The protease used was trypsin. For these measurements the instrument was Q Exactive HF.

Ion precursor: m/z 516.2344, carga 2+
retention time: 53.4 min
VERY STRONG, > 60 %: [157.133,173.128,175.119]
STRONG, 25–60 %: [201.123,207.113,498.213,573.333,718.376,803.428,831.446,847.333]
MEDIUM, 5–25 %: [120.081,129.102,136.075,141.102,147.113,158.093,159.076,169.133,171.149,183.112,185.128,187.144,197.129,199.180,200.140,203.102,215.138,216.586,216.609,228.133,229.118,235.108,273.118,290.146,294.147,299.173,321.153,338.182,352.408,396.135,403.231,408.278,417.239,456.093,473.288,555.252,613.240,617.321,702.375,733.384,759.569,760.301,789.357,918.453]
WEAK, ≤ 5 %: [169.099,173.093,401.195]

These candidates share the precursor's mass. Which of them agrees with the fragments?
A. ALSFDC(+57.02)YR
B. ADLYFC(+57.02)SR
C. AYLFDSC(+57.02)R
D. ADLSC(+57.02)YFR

ALSFDC(+57.02)YR, listed as A.

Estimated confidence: 99%
Assigned peaks: 175.119 y1; 157.133 a2; 847.333 y6; 498.213 y3; 120.081 imm F; 613.240 y4; 185.128 b2; 158.093 y1-17; 136.075 imm Y; 760.301 y5; 321.153 y2-17; 338.182 y2
Likely co-fragmented peptide: LDTEGLIDR, charge 2, m/z 516.27; its peaks: 229.118 b2; 290.146 y2; 403.231 y3; 573.333 y5; 702.375 y6; 803.428 y7; 918.453 y8